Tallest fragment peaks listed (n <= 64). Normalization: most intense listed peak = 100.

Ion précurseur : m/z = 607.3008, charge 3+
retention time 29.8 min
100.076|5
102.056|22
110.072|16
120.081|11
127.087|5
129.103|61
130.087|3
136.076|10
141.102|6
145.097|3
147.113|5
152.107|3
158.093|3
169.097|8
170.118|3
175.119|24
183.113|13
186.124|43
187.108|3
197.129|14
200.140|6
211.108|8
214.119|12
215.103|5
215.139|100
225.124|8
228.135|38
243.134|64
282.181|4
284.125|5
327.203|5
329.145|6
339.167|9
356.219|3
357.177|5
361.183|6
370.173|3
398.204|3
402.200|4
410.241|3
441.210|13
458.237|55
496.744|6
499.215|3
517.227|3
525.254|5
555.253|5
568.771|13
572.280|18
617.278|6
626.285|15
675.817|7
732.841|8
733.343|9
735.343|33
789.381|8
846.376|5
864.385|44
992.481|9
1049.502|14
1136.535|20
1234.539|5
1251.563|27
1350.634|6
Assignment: LELNVDSGKEYNPGER (almost certain)
Chemical formula: C77H122N22O29
Calculated monoisotopic mass: 1818.8748 Da
Error: +3.2 ppm
Explained intensity: 80%
Cleavages seen: 13 of 15
From protein: C4a anaphylatoxin (LOC100059239, A0A9L0R7H5)
Position in protein: 571-586
Measured neutral mass: 1818.881 Da
Order not fixed by the main ion series: L1-E2, G14-E15
Explained peaks:
m/z 215.139: a2
m/z 243.134: b2
m/z 458.237: y4
m/z 864.385: y7
m/z 186.124: int(GK)
m/z 228.135: int(LN)
m/z 735.343: y6
m/z 1251.563: y11
m/z 175.119: y1
m/z 102.056: immonium E
m/z 1136.535: y10
m/z 572.280: y5
m/z 626.285: y11^2+
m/z 1049.502: y9
m/z 441.210: y4-NH3
m/z 568.771: y10^2+
m/z 214.119: int(NV)
m/z 136.076: immonium Y
m/z 992.481: y8
m/z 339.167: int(ELN-H2O)
m/z 733.343: y13^2+ isotope
m/z 789.381: y14^2+
m/z 732.841: y13^2+
m/z 225.124: b2-H2O
m/z 675.817: y12^2+
m/z 1350.634: y12
m/z 200.140: int(LN-CO)
m/z 361.183: y3
m/z 329.145: int(NVD)
m/z 496.744: y8^2+
m/z 617.278: y11-H2O^2+
m/z 327.203: int(LNV)
m/z 846.376: y7-H2O
m/z 525.254: y9^2+
m/z 555.253: y5-NH3
m/z 284.125: int(PGE)
m/z 357.177: int(ELN)
m/z 1234.539: y11-NH3
m/z 215.103: int(VD)
m/z 402.200: int(SGKE)
m/z 158.093: y1-NH3
m/z 356.219: b3
m/z 187.108: int(VD-CO)

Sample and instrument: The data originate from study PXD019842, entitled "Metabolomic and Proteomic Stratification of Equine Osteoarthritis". Origin (species): Equus caballus. Conditions of this sample: material: synovial fluid; extract: native (no depletion). The proteins underwent trypsin digestion. Tandem mass spectra were obtained on Q Exactive.